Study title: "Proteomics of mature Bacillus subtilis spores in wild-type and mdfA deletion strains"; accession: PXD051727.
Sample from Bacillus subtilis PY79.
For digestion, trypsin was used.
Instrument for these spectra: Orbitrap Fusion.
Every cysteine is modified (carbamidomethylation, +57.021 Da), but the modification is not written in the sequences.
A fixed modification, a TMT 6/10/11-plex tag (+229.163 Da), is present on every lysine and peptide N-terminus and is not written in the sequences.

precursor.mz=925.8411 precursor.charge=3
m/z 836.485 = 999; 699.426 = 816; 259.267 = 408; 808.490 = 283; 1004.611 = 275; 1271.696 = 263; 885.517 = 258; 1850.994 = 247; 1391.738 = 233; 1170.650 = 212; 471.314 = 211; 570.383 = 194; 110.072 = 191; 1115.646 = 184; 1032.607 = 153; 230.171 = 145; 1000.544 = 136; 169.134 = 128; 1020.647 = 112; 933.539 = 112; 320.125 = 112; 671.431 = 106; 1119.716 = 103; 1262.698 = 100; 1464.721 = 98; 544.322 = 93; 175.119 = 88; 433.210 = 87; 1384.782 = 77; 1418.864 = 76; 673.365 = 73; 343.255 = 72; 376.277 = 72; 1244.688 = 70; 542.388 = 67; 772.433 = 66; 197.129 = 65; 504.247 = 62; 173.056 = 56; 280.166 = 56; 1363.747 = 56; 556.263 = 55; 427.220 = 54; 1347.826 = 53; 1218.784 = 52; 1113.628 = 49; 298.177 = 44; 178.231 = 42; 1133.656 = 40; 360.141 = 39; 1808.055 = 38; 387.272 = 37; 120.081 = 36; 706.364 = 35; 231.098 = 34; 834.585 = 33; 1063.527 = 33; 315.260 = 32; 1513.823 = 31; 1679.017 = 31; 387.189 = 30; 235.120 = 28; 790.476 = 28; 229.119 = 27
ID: LQVEHPVTEEITGLDLVEQQLR (prob. 99%)
Modifications: only the fixed ones | Chemical formula: C119[13C]4H204N31[15N]O40 | Calculated monoisotopic mass: 2774.5017 Da | Error: -0.1 ppm | Matched intensity: 77% | Bonds covered: 19 of 21 | Species: Bacillus subtilis | Neutral mass: 2774.501 Da | Residues whose order the peaks leave open: Q19-L21
Peak assignments: 110.072 (immonium H), 169.134 (internal PV-CO), 175.119 (y1), 197.129 (internal PV), 229.119 (internal VE), 230.171 (cleaved tag), 231.098 (internal TE), 235.120 (internal HP), 280.166 (internal PVT-H2O), 298.177 (internal PVT), 315.260 (a1), 343.255 (b1), 360.141 (internal TEE), 387.189 (internal TGLD), 427.220 (internal PVTE), 471.314 (b2), 542.388 (a3), 544.322 (y4), 556.263 (internal PVTEE), 570.383 (b3), 671.431 (a4), 673.365 (y5), 699.426 (b4), 772.433 (y6), 808.490 (a5), 836.485 (b5), 885.517 (y7), 933.539 (b6), 1000.544 (y8), 1004.611 (a7), 1032.607 (b7), 1113.628 (y9), 1115.646 (b8-H2O), 1133.656 (b8), 1170.650 (y10), 1244.688 (b9-H2O), 1262.698 (b9), 1271.696 (y11), 1363.747 (a10), 1384.782 (y12), 1391.738 (b10), 1513.823 (y13)